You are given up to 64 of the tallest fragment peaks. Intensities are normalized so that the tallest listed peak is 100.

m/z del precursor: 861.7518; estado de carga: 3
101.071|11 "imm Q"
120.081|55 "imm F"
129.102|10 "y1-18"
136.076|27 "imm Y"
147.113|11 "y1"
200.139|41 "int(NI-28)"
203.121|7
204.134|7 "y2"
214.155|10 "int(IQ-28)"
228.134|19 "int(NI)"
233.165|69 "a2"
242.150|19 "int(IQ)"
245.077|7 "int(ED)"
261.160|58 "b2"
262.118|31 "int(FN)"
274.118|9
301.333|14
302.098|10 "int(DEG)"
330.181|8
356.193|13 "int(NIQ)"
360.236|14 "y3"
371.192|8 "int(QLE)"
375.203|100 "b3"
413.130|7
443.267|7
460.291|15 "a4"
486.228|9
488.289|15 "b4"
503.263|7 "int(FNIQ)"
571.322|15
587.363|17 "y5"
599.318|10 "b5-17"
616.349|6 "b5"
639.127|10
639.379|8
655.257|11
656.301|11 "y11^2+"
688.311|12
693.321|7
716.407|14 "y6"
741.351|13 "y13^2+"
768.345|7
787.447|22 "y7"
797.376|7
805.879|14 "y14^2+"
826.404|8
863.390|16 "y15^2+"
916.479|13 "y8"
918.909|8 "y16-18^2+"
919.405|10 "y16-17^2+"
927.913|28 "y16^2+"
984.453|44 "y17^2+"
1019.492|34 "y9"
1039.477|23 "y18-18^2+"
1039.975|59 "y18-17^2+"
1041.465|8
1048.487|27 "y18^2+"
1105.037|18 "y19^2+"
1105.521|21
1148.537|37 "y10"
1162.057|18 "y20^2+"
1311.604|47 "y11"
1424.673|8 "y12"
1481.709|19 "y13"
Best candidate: IFNIQLEDEGLYECEAENIRGK
Reliability: 0.99
Alternatives: none in contention
Monoisotopic mass: 2582.2323 Da; Precursor error: +0.5 ppm; Share of listed intensity explained: 86%; Backbone bonds with an ion: 19 of 21; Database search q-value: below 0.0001; Species: Mus musculus; Residues whose order the peaks leave open: I1-F2, N18-I19

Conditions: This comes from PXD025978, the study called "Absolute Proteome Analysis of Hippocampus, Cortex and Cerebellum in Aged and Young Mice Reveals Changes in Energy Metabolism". The material is from Mus musculus. The sample: strain: C57BL/10J; extract: SDS lysate, MED FASP LysC and trypsin digest. The digest was prepared with trypsin. Acquired on Q Exactive HF with HCD.